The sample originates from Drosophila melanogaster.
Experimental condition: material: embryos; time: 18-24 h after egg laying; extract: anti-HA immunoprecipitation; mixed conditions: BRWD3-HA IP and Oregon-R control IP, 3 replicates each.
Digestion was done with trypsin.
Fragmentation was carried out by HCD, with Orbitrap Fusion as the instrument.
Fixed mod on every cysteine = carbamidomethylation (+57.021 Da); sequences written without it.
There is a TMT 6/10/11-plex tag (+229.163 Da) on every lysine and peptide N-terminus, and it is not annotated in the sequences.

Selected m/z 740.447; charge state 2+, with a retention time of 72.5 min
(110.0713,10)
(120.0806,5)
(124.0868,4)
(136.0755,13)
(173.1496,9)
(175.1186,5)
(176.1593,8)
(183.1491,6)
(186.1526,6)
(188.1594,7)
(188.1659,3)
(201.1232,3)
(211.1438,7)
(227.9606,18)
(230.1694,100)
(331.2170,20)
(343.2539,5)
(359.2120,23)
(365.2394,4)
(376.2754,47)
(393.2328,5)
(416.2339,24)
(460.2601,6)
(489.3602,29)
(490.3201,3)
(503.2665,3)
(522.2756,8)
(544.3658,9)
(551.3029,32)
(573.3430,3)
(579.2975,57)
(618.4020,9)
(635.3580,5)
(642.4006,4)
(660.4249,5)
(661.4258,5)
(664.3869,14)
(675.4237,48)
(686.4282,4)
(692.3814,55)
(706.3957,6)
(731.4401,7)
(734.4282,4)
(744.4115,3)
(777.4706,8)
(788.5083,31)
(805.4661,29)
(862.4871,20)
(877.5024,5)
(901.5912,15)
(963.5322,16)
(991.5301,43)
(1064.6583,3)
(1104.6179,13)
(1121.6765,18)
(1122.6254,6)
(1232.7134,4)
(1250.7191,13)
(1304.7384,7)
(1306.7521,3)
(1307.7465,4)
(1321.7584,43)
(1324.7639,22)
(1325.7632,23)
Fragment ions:
136.0755,imm(Y)
230.1694,tag ion
331.2170,a1
359.2120,b1
376.2754,y1
416.2339,b2
489.3602,y2
551.3029,a3
579.2975,b3
618.4020,y3
664.3869,a4
675.4237,y4
692.3814,b4
731.4401,precursor-H2O^2
777.4706,a5
788.5083,y5
805.4661,b5
862.4871,b6
901.5912,y6
963.5322,a7
991.5301,b7
1064.6583,y7
1104.6179,b8
1121.6765,y8
Candidates, best first:
1) EGYLLGEIK (confidence 0.99)
Mods: only the fixed ones
Explained intensity: 69%
Observed mass: 1478.879 Da